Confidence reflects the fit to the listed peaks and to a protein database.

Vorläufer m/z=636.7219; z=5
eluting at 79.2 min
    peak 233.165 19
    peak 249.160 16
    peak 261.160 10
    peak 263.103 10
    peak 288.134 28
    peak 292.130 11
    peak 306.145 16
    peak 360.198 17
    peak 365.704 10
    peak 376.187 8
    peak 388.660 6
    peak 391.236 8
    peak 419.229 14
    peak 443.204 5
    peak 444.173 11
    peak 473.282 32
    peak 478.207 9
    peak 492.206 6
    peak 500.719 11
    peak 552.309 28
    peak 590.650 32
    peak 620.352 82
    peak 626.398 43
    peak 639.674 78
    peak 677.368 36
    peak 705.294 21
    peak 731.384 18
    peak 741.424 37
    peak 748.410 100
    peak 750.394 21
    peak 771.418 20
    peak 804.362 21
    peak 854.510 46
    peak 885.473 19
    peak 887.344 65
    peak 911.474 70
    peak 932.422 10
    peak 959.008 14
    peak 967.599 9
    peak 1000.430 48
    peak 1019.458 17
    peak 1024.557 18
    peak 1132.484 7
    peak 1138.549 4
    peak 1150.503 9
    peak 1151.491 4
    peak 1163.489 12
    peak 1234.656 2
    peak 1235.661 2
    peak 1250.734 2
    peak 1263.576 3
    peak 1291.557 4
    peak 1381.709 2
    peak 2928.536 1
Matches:
  SFAHFDVQSMLFDLNEAAANRVSVAQRR, probable, 90%
Precursor error: +0.0 ppm
Matched intensity: 32%
Backbone bonds with an ion: 11 of 27
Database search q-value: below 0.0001
Organism: Mus musculus
Measured neutral mass: 3178.573 Da
Order taken from the database: S1-A3, F5-D6, N15-R28
Ions assigned: y14 2+ 771.418, y15 3+ 552.309, y16 2+ 885.473, y16 3+ 590.650, y17 2+ 959.008, y17 3+ 639.674, y18 3+ 677.368, b3 306.145, b4 443.204, b6 705.294, b7 804.362, b8 932.422, b9 1019.458, b10 1150.503, b11 1263.576, b3-H2O 288.134, b10-H2O 1132.484, LFD internal 376.187
Probable second peptide in the scan: GNHMDFGQLYQFLNAR (3+), giving y3 360.198, y4 473.282, y5 620.352, y6 748.410, b8 887.344, y7 911.474, b9 1000.430, y8 1024.557, b10 1163.489, b11 1291.557

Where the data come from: The sample was obtained from Mus musculus. Sample conditions: material: nuclear extract; extract: GFP-trap immunoprecipitate. The protein sample was treated with trypsin for digestion. Recorded with HCD fragmentation (instrument: Q Exactive HF-X).